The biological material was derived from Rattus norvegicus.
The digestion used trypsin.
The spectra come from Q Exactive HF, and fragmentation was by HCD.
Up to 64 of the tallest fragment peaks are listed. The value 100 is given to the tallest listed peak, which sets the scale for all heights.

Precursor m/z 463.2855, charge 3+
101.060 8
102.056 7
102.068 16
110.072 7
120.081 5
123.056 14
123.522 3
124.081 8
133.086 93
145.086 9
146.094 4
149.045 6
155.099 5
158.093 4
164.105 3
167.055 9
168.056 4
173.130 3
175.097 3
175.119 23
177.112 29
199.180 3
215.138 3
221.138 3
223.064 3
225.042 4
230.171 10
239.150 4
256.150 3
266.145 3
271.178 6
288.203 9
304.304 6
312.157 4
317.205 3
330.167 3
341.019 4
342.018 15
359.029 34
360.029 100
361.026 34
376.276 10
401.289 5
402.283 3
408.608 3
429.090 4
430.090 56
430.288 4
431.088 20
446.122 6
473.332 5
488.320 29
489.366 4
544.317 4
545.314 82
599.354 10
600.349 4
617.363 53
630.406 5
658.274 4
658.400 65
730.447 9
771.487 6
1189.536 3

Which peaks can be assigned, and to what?
175.119 → y1+ +R
288.203 → y2+ +L
401.289 → y3+ +L
488.320 → y4+ +S
617.363 → y5+ +E
730.447 → y6+ +I
317.205 → b1+ +[+229.1629]-S
430.288 → b2+ +L
545.314 → b3+ +D
658.400 → b4+ +L
771.487 → b5+ +I
158.093 → y1-NH3+
271.178 → y2-NH3+
599.354 → y5-H2O+
630.406 → a4+
312.157 → int. IES-H2O
330.167 → int. IES
102.056 → E immonium
230.171 → cleaved tag

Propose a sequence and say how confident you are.
- [+229.1629]-SLDLIESLLR: 0.99

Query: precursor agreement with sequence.
The error is +4.4 ppm relative to the theoretical m/z of 463.2834.